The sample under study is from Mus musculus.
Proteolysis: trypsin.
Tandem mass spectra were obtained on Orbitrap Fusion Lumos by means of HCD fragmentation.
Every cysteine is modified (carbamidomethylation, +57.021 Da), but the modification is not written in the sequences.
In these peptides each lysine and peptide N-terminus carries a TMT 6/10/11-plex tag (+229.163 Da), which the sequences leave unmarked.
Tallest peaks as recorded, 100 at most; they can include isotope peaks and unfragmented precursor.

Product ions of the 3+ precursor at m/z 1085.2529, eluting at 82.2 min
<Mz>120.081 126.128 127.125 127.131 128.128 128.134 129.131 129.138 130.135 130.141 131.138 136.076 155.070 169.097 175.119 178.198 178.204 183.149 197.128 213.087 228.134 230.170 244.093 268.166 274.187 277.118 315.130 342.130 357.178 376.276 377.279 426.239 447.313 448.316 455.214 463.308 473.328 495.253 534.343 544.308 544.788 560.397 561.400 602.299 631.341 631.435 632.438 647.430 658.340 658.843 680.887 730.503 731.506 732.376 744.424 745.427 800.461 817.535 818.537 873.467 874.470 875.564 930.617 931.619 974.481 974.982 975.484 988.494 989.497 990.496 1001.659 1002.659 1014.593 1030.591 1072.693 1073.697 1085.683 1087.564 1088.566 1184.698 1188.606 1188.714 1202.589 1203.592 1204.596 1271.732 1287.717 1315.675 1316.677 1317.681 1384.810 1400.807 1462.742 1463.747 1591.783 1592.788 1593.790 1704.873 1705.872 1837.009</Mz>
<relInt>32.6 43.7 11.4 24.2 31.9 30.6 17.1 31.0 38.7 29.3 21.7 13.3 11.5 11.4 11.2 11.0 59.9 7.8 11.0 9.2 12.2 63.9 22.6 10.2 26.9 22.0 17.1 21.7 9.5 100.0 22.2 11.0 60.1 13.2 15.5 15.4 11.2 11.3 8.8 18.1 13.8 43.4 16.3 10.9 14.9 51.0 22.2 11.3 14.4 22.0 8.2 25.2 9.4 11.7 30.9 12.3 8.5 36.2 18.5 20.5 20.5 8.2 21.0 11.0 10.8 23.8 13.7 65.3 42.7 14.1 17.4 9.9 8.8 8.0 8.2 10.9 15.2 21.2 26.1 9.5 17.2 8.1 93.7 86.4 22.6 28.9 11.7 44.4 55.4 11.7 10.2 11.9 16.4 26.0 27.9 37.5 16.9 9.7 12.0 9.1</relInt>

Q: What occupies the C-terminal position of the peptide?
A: K, that is, lysine.

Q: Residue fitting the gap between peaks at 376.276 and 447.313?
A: They sit 71.037 apart, and that matches alanine (A) (residue mass 71.037).

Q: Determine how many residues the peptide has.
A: Its length is 26 residues.

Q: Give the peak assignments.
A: y1 at 376.28, y2 at 447.31, y3 at 560.40, y4 at 631.44, y5 at 730.50, y6 at 817.54, y7 at 930.62, y8 at 1001.66, y9 at 1072.69, b3 at 544.31, b4 at 631.34, b5 at 744.42, b6 at 873.47, b7 at 988.49, b8 at 1087.56, b9 at 1202.59, b10 at 1315.68, b11 at 1462.74, b12 at 1591.78, b13 at 1704.87, internal IN at 228.13, internal NE at 244.09, internal FE at 277.12, internal NEA at 315.13, internal EIN at 357.18, immonium F at 120.08, immonium Y at 136.08, intact tag at 230.17, reporter at 126.13, reporter at 127.13, reporter at 127.13, reporter at 128.13, reporter at 128.13, reporter at 129.13, reporter at 129.14, reporter at 130.14, reporter at 130.14, reporter at 131.14, y1 isotope at 377.28, y2 isotope at 448.32, y3 isotope at 561.40, y4 isotope at 632.44, y5 isotope at 731.51, b5 isotope at 745.43, y6 isotope at 818.54, b6 isotope at 874.47, y7 isotope at 931.62, b7 isotope at 989.50, b7 2nd isotope at 990.50, y8 isotope at 1002.66, y9 isotope at 1073.70, b8 isotope at 1088.57, b9 isotope at 1203.59, b9 2nd isotope at 1204.60, b10 isotope at 1316.68, b10 2nd isotope at 1317.68, b11 isotope at 1463.75, b12 isotope at 1592.79, b12 2nd isotope at 1593.79, b13 isotope at 1705.87

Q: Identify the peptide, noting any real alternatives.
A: {"AGWSLEDVDLFEINEAYAALSVAIAK": "99%"}

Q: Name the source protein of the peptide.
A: Acetyl-Coenzyme A acetyltransferase 3 (Acat3, Q80X81), residues 308 to 333.

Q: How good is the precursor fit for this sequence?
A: Calculated m/z: 1085.2514; error: +1.4 ppm.

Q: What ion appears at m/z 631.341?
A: The ion observed at m/z 631.341 is b4. It represents the first 4 residues (AGWS), charge 1+.